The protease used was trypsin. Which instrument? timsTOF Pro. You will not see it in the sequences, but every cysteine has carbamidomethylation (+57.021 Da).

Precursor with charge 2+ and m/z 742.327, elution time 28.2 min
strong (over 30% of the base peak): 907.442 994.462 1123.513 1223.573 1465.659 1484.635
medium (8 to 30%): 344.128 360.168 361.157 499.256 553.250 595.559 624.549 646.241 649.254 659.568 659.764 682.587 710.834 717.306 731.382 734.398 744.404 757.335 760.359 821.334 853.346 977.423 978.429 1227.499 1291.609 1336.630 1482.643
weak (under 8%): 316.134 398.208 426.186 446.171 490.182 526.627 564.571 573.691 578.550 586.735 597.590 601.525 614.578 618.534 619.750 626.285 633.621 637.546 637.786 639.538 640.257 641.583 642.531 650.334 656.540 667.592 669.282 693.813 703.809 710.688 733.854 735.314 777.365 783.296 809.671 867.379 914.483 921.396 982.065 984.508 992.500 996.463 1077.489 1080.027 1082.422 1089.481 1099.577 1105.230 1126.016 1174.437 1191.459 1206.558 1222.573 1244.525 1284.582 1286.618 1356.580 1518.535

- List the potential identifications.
  M(+15.99)NVESFNFNHTK (near certain, 99%)

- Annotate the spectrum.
  * 344.128 = b3-NH3
* 361.157 = b3
* 499.256 = y4
* 553.250 = y9-H2O 2+
* 669.282 = b11 2+
* 760.359 = y6
* 907.442 = y7
* 994.462 = y8
* 1082.422 = b9-NH3
* 1123.513 = y9
* 1222.573 = y10
* 1336.630 = y11

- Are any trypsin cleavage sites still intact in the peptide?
  There are none.

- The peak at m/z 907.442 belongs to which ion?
  You are looking at y7 at m/z 907.442, which corresponds to the last 7 residues (FNFNHTK), charge 1+.